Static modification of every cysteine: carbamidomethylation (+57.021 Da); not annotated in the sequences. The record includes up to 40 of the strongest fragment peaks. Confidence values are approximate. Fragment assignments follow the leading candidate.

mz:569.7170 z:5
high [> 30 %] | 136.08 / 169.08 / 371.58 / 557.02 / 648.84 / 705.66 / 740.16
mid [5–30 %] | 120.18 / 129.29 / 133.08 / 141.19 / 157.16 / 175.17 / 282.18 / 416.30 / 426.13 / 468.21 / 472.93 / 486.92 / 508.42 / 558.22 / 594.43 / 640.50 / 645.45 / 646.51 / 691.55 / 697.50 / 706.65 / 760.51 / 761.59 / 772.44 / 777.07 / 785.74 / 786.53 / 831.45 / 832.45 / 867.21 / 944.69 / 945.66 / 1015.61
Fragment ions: 175.17 is y_1, 416.30 is y_3, 645.45 is y_6, 760.51 is y_7, 831.45 is y_8, 944.69 is y_9, 472.93 is y_9^2+, 1015.61 is y_10, 508.42 is y_10^2+, 557.02 is y_11^2+, 486.92 is b_9^2+, 648.84 is b_12^2+, 705.66 is b_13^2+, 785.74 is b_14^2+, 867.21 is b_15^2+, 157.16 is y_1-H2O, 120.18 is imm F, 136.08 is imm Y, 646.51 is y_6 M+1, 761.59 is y_7 M+1, 832.45 is y_8 M+1, 945.66 is y_9 M+1
Leading candidate: KDLGLFANLRPAICYPALADASALKR
Match confidence: probable
Mods: only the fixed ones
Formula: C128H210N36O35S
Monoisotopic mass: 2843.5480 Da
Explained intensity: 63%
Backbone bonds with an ion: 12 of 25
Protein's organism: Methylorubrum extorquens

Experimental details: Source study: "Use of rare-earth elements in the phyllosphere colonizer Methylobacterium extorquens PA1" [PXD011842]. The analysed material came from Methylorubrum extorquens PA1. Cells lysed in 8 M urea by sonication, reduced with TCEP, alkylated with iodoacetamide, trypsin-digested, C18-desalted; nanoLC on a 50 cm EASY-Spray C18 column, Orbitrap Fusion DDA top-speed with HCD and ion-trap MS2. Sample conditions: strain: PA1; material: bacterial cells. Proteolysis: trypsin. The mass spectrometer used was Orbitrap Fusion, with HCD as the fragmentation method. Low-resolution MS/MS; allow 0.5 m/z on fragment masses.